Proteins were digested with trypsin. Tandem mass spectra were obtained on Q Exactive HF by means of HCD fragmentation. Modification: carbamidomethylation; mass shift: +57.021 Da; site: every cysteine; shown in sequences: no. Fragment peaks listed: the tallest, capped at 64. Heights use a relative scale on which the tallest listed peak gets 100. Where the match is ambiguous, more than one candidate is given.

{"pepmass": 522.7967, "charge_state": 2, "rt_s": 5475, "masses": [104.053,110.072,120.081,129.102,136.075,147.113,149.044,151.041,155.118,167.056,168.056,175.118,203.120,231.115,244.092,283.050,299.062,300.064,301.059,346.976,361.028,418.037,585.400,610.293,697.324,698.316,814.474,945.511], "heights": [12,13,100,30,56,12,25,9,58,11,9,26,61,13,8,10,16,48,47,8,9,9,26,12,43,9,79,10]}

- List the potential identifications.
  VMNDLLLAR (confidence 98%)

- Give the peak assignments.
  814.474 y7, 203.120 a2, 585.400 y5, 175.118 y1, 231.115 b2, 104.053 imm(M), 945.511 y8

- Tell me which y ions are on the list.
  y1, y5, y7 and y8.

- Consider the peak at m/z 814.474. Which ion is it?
  mz=814.474; ion=y7; description=the last 7 residues (NDLLLAR), charge 1+